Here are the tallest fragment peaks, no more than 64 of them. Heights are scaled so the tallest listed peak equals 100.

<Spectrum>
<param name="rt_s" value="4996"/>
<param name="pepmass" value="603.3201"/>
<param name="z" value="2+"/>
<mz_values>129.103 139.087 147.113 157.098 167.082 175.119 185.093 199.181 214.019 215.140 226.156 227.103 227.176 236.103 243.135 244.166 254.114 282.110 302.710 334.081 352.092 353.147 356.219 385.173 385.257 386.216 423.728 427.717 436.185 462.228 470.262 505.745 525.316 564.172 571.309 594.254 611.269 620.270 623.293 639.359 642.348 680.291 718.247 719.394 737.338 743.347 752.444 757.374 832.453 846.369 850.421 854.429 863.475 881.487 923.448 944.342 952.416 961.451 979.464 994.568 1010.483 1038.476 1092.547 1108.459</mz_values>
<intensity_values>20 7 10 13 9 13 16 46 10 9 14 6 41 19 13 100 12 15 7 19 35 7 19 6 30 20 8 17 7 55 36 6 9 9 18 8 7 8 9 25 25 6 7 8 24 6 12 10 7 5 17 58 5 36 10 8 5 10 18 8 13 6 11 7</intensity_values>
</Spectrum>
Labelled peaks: {"175.119": "y1", "385.257": "y3", "623.293": "y5", "737.338": "y6", "850.421": "y7", "979.464": "y8", "1092.547": "y9", "227.176": "b2", "356.219": "b3", "525.316": "y5-H3PO4", "639.359": "y6-H3PO4", "752.444": "y7-H3PO4", "881.487": "y8-H3PO4", "961.451": "y8-H2O", "994.568": "y9-H3PO4", "199.181": "a2", "470.262": "int(LEIN)"}
Proposed sequence: ILEINGT[+79.9663]PIR
Match probability: 99%
Mods: phosphorylation on T7
Chemical formula: C50H89N14O18P
Matched intensity: 34%
Backbone bonds with an ion: 7 of 9
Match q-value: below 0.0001
Protein match: LIM domain kinase 1 (LIMK1, P53667)
Species: Homo sapiens
Precursor neutral mass: 1204.626 Da
Residues the ladder does not order: G6-T7, P8-I9

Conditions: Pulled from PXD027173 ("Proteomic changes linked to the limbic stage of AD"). Material from Homo sapiens was analysed. The sample: material: brain tissue, perirhinal cortex; clinical group: Alzheimer's disease (Braak stage III-IV); extract: Fe(III)-IMAC phosphopeptide enrichment. Digestion was done with trypsin. Setup: Q Exactive HF, HCD.